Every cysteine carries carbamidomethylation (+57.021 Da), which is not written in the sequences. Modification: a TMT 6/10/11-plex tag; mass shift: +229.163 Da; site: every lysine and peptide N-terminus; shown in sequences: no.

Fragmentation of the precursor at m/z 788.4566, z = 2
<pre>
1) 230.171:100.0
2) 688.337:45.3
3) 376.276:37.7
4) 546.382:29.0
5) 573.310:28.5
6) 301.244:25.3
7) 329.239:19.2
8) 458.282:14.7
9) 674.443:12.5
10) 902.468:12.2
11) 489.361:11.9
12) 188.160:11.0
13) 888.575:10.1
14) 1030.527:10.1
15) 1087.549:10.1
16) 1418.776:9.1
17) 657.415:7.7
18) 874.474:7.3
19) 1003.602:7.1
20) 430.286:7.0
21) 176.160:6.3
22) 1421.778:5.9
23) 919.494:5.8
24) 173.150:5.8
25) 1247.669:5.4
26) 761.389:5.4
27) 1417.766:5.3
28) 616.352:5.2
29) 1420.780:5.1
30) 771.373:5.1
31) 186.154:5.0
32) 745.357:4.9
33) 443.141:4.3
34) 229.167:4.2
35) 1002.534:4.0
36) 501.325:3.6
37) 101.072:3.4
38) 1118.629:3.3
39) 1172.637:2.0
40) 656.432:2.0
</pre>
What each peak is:
ion	m/z
cleaved tag	230.171
b4	688.337
y1	376.276
y3	546.382
b3	573.310
a1	301.244
b1	329.239
b2	458.282
y4	674.443
b6	902.468
y2	489.361
y6	888.575
b7	1030.527
b8	1087.549
y4-NH3	657.415
a6	874.474
y7	1003.602
a2	430.286
y9	1247.669
b5-H2O	771.373
a7	1002.534
Q immonium	101.072
y8	1118.629
y4-H2O	656.432
First choice: VEDDTLQGLK
Chance of being right: 99%
Modified residues: only the fixed ones
Intensity explained: 82%
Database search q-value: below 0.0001
Organism: Mus musculus
Observed mass: 1574.899 Da

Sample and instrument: This sample is of Mus musculus origin. Sample conditions: material: skeletal muscle. Cleavage enzyme: trypsin. MS instrument: Q Exactive HF.